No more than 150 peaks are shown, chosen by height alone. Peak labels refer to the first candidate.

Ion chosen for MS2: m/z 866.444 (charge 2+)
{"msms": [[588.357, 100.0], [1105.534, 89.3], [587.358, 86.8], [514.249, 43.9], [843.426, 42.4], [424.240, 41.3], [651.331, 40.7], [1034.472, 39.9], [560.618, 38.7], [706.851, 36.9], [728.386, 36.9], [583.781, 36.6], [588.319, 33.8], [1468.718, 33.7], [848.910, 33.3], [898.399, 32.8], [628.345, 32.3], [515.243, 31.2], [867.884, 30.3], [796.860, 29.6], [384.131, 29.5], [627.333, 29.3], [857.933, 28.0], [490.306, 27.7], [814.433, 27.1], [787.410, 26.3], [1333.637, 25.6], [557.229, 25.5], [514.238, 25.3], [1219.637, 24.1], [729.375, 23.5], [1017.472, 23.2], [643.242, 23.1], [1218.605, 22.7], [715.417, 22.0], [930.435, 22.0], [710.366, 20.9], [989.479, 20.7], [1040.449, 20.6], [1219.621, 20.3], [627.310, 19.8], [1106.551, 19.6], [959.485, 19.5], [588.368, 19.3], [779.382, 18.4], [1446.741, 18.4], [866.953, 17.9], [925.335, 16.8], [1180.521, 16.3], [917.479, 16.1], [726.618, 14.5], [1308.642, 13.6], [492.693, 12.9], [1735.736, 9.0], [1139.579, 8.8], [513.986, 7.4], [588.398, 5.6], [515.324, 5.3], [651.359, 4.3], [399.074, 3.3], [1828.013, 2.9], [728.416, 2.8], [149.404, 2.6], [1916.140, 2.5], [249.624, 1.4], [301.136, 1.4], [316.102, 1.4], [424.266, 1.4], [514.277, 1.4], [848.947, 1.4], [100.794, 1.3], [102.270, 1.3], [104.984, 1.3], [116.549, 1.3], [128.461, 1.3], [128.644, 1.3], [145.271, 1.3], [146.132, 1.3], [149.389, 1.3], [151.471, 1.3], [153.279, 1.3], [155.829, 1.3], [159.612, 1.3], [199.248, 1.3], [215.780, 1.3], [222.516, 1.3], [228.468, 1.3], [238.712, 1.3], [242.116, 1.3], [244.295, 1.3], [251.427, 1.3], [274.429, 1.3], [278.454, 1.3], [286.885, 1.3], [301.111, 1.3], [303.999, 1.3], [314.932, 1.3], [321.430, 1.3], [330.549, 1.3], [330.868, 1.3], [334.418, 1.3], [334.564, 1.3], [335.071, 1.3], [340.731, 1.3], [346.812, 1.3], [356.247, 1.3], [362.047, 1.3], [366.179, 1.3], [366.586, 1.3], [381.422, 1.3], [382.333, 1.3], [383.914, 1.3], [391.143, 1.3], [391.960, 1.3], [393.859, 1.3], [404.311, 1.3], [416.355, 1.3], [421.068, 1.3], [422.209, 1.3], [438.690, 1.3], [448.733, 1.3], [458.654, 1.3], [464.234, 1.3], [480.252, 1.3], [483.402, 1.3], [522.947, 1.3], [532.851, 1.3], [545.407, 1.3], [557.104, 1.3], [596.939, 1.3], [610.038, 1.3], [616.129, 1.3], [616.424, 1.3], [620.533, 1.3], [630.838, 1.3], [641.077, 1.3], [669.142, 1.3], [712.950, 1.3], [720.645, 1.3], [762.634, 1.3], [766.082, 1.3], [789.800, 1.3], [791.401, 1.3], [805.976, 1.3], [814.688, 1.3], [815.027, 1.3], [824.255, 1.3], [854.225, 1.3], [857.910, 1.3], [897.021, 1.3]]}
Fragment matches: y10 1105.534, y5 587.358, b4 514.249, b6 728.386, b5 627.333, precursor-NH3++ 857.933, y4 490.306, y12 1333.637, b9 1017.472, y6 715.417, b8 930.435, b6-H2O 710.366, a9 989.479, y13 1446.741, y8 917.479, int. TSDS 391.143
Peptide call: (cam)-LDLDLTSDSQPPVFK
Assignment confidence: leaning
Measured neutral mass: 1730.873 Da

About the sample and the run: Sampled organism(s): Mus musculus. Recorded for this sample: method: nanoLC-MS/MS, timsTOF Pro. For digestion, trypsin was used.